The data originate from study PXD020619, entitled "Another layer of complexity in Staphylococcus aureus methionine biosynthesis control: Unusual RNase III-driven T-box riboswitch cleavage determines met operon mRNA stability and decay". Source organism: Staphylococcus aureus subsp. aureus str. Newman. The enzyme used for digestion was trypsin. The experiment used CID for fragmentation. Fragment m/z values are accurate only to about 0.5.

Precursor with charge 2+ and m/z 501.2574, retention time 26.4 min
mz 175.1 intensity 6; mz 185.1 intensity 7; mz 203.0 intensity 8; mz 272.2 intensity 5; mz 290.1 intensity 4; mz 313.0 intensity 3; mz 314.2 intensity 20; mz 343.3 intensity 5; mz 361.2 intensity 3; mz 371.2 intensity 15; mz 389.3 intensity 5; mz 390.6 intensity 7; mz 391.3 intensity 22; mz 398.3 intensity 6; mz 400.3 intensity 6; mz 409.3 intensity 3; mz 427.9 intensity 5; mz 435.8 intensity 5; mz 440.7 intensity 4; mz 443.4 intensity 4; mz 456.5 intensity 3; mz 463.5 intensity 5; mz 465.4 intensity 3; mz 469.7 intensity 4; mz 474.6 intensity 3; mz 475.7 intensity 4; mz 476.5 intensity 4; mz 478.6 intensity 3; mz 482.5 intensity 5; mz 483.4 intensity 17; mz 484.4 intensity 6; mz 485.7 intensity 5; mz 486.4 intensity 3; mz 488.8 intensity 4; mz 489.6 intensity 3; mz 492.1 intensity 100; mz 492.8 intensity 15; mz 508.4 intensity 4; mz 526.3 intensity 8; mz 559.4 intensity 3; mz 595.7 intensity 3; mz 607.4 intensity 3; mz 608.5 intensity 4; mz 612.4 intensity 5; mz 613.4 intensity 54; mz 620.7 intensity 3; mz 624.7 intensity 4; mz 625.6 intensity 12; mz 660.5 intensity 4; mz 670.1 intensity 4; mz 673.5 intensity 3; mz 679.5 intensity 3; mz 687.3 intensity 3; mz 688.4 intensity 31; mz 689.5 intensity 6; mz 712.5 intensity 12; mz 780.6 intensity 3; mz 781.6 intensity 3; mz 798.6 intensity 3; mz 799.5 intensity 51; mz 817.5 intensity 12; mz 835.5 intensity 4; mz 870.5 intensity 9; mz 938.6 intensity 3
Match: MASVSQNVR(+10.01)
Assignment confidence: confident
Alternatives: none in contention
Modified residues: a heavy SILAC label on R9; Molecular formula: C33[13C]6H70N10[15N]4O14S; Mass error: +0.3 ppm; Share of listed intensity explained: 53%; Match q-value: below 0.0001; Protein: Alanine--tRNA ligase (alaS, A6QHF9); Position in protein: 234-242; Protein's organism: Staphylococcus aureus; Observed mass: 1000.500 Da
What each peak is:
398.3 y3
526.3 y4
613.4 y5
712.5 y6
799.5 y7
870.5 y8
290.1 b3
389.3 b4
817.5 b8
391.3 y7-H2O 2+
272.2 b3-H2O
371.2 b4-H2O
175.1 a2
361.2 a4
492.1 precursor-H2O 2+